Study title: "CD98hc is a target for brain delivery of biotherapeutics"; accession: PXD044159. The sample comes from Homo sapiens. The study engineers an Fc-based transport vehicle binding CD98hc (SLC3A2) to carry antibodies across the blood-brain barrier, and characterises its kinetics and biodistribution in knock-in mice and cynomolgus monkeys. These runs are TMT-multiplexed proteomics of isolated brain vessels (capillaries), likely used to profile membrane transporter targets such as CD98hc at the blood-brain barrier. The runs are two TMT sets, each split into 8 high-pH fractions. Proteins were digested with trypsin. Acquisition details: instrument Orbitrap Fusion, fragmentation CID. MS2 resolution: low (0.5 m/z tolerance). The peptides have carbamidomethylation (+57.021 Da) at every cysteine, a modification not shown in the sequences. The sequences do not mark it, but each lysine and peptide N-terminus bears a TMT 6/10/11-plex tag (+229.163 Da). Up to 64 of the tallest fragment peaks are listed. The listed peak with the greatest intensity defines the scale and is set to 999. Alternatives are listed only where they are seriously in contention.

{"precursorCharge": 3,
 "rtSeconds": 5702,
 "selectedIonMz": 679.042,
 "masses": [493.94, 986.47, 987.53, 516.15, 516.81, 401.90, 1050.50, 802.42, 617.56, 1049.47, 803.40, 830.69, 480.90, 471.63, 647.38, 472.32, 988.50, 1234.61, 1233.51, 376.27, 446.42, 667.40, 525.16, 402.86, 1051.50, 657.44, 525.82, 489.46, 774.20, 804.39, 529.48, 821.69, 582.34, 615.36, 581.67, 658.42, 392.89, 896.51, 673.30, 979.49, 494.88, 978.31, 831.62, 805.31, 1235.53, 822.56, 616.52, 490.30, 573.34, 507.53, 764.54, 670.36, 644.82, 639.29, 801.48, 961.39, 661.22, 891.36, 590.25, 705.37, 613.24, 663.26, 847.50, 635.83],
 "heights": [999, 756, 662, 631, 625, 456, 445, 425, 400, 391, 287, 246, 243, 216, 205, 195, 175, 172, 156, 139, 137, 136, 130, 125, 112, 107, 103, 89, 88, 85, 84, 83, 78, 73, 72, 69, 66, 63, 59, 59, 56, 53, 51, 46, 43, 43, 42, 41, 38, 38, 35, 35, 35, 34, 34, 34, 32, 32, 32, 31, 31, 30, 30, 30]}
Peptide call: ADLQFSSAP[Oxidation]APDTLK, 0.75
Peak labels: y1 = 376.27, y3 = 590.25, y4 = 705.37, y5 = 802.42, y5 2+ = 401.90, y7 = 986.47, y7 2+ = 493.94, y8 2+ = 529.48, b6 = 891.36, b6 2+ = 446.42, b7 = 978.31, b8 = 1049.47, b8 2+ = 525.16, b9 2+ = 581.67, b10 = 1233.51, b10 2+ = 617.56, b13 2+ = 774.20, b14 2+ = 830.69, y2-NH3 = 472.32, b4-H2O = 639.29, b7-NH3 = 961.39, b7-H2O 2+ = 480.90, b8-H2O 2+ = 516.15, y2 or b7 2+ = 489.46, b4 or b11-NH3 2+ = 657.44